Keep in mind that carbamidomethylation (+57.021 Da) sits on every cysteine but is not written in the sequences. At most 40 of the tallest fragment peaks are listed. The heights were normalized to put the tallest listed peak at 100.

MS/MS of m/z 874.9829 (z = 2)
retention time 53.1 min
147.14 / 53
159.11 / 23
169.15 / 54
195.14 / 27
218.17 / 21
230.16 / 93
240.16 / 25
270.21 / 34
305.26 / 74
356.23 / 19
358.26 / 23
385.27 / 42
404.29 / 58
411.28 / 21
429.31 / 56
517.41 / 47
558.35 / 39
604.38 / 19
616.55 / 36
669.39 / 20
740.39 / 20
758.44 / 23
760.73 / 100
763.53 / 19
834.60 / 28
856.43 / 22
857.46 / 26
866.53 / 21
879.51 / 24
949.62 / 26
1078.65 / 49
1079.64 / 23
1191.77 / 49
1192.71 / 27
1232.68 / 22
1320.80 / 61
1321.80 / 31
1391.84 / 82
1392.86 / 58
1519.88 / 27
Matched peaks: 147.14: y1, 218.17: y2, 305.26: y3, 404.29: y4, 517.41: y5, 616.55: y6, 763.53: y7, 834.60: y8, 949.62: y9, 1078.65: y10, 1191.77: y11, 1320.80: y12, 1391.84: y13, 1519.88: y14, 760.73: y14(2+), 230.16: b2, 358.26: b3, 429.31: b4, 558.35: b5, 1232.68: b11, 411.28: b4-H2O, 1079.64: y10 isotope, 1192.71: y11 isotope, 1321.80: y12 isotope, 1392.86: y13 isotope
Peptide: TQKAELEDAFVLVSAK
P(correct): 99%
Mods: none
Molecular formula: C78H129N19O26
Error: +8.9 ppm
Bonds covered: 14 of 15
Protein match: Chaperonin HSP60, mitochondrial (HSP60, Q37683)
Position in protein: 217-232
Taxon: Trypanosoma brucei
Residues whose order the peaks leave open: T1-Q2

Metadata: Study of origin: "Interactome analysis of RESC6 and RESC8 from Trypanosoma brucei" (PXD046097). Sample organism: Trypanosoma brucei. Conditions of this sample: strain: procyclic form 29-13; material: mitochondrial extract; extract: streptavidin pulldown of biotinylated proteins; genotype: RESC8-TurboID, RESC14 RNAi. The digest was prepared with trypsin. Fragmentation: HCD; instrument: Orbitrap Fusion Lumos. Fragments were measured at unit resolution, so match them within 0.5 m/z.